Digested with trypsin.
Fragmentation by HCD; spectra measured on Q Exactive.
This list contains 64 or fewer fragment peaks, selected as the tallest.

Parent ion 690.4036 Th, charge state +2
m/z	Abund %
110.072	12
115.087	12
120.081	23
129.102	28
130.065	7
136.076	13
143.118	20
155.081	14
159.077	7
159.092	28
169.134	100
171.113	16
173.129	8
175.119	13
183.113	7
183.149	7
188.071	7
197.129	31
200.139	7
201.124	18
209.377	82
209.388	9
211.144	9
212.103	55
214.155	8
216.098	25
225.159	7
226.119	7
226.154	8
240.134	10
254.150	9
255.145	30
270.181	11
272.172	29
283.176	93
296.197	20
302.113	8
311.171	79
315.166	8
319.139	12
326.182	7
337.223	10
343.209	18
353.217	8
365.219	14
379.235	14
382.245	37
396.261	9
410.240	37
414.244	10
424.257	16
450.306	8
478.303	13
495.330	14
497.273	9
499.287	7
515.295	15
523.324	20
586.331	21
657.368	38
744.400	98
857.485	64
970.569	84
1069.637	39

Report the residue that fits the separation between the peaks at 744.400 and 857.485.
The gap is 113.085, which matches leucine or isoleucine (L/I), residue mass 113.084.

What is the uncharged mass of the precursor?
1378.793 Da, from (m/z − 1.00728) × 2.

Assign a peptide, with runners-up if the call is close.
* GGPVVLLSAATAAPR - 0.99

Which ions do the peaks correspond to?
155.08: int GP; 159.08: int SA; 169.13: int PV-CO; 173.13: int LS-CO; 175.12: y1; 183.11: int LS-H2O; 197.13: int PV; 201.12: int LS; 212.10: b3; 240.13: int AAP; 254.15: int GPV; 255.15: y2-NH3; 272.17: y2; 283.18: a4; 296.20: int PVV; 311.17: b4; 315.17: int AATA; 326.18: y3-NH3; 343.21: y3; 353.22: int GPVV; 382.25: a5; 410.24: b5; 414.24: y4; 495.33: a6; 515.30: y5; 523.32: b6; 586.33: y6; 657.37: y7; 744.40: y8; 857.49: y9; 970.57: y10; 1069.64: y11

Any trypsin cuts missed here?
No, none.

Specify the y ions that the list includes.
y1, y2, y3, y4, y5, y6, y7, y8, y9, y10 and y11.